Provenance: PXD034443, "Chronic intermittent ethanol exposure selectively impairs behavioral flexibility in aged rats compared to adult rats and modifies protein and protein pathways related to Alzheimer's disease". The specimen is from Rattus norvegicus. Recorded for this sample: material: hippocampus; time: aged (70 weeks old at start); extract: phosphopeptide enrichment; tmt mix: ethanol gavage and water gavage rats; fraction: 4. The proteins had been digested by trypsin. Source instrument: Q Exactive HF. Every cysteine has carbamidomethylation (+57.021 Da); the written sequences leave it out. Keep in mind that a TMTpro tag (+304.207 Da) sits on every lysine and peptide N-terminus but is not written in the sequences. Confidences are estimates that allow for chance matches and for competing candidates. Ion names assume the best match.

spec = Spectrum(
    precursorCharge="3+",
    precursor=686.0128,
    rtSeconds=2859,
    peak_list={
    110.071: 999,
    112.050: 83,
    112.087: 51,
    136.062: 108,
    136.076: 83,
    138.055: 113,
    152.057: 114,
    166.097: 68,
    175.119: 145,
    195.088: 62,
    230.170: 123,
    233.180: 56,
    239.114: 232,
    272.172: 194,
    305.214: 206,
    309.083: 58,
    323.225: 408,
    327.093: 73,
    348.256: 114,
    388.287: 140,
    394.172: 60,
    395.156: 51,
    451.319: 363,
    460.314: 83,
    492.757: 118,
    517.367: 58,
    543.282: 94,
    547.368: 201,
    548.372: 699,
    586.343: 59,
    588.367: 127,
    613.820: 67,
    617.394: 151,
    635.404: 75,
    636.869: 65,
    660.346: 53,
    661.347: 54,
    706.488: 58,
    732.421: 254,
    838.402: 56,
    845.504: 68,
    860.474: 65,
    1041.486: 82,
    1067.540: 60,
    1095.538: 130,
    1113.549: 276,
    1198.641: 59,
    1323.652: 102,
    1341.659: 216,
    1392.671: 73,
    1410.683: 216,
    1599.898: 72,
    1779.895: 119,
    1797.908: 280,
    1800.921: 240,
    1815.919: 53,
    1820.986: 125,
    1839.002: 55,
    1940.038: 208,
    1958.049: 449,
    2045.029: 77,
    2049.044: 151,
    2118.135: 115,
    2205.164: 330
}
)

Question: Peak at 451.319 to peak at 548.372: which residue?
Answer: A residue mass of 97.053, that of proline (P), matches the observed gap of 97.053.

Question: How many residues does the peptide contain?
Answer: 13 residues in total.

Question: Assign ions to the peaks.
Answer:
| m/z | ion |
|---|---|
| 451.319 | y1 +K |
| 548.372 | y2 +P |
| 492.757 | b7++ |
| 1113.549 | b8 +E |
| 613.820 | b9++ +L |
| 1341.659 | b10 +D |
| 617.394 | y3-H3PO4 |
| 732.421 | y4-H3PO4 |
| 845.504 | y5-H3PO4 |
| 1095.538 | b8-H2O |
| 1323.652 | b10-H2O |
| 1410.683 | b11-H3PO4 |
| 110.071 | H immonium |
| 305.214 | intact tag |

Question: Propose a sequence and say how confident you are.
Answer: HTESGPAELDS(ph)PK [0.99]

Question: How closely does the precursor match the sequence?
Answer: Calc. m/z 686.0130, error -0.3 ppm.

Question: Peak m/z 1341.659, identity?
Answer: At m/z 1341.659: b10, corresponding to the first 10 residues (HTESGPAELD), charge 1+.